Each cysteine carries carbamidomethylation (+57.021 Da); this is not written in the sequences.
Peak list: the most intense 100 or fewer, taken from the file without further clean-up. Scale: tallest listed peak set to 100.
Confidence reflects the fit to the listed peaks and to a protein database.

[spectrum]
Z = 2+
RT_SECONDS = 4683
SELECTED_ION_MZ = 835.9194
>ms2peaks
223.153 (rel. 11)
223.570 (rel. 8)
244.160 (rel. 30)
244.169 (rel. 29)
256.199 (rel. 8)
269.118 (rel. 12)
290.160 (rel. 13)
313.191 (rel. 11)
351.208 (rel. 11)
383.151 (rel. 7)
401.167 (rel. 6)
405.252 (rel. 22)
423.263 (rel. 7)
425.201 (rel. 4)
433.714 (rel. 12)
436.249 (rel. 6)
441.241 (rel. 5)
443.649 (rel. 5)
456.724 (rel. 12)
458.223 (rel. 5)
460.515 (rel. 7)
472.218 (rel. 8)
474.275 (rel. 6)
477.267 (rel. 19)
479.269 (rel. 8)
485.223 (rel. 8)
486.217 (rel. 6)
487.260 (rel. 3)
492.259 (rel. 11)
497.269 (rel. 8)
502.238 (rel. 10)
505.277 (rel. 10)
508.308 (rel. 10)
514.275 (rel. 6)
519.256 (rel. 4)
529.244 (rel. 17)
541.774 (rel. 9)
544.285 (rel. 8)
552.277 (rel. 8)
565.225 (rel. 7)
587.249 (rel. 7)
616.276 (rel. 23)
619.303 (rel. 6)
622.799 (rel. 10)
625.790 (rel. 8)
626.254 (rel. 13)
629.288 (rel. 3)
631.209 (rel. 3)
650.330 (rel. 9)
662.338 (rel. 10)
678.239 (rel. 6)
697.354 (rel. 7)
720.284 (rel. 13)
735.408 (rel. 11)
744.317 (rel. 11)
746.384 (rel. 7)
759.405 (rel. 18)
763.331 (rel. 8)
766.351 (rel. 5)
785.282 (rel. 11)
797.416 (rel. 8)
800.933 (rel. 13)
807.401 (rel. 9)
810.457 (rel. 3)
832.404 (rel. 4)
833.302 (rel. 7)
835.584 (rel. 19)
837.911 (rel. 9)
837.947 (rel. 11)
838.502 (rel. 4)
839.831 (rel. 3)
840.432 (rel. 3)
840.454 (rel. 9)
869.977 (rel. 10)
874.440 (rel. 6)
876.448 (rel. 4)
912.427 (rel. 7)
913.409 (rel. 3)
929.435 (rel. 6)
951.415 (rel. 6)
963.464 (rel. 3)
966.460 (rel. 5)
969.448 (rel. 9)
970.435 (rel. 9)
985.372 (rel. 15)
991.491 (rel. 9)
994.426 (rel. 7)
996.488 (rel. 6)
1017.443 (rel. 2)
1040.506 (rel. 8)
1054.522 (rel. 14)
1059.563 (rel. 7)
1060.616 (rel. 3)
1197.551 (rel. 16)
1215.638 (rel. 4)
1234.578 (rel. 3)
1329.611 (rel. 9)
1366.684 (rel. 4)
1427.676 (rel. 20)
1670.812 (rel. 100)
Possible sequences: {"HIGLGGDFDGIDMVPK": "99%"}
Backbone bonds with an ion: 8 of 15 | From protein: Uncharacterized dipeptidase C3A11.10c (SPAC3A11.10c, O14124) | Species: Schizosaccharomyces pombe | Neutral mass: 1669.824 Da | Stretches of unproven order: H1-L4, G5-D7, M13-V14, P15-K16
Interpreted peaks: y2 244.169; b14 1427.676; y7 759.405; b12 1197.551; b3-H2O 290.160; b9^2 456.724; a2 223.153; b7 650.330; b11^2 541.774; b10 969.448; b10^2 485.223; y12^2 625.790; b9 912.427; b10-H2O 951.415; y4 474.275; y8 874.440

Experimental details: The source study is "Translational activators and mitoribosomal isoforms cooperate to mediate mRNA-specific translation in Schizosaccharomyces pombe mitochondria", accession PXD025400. The sample is from Schizosaccharomyces pombe 927. Anti-cMyc immunoprecipitation from mitochondria (Mg2+), short SDS-PAGE migration, Coomassie staining, in-gel trypsin digestion; nanoElute C18 Aurora column 100 min gradient, timsTOF Pro PASEF DDA, m/z 100-1700. Recorded for this sample: material: mitochondria; extract: anti-cMyc immunoprecipitate. Enzymatic digestion was performed using trypsin. For these measurements the instrument was timsTOF Pro.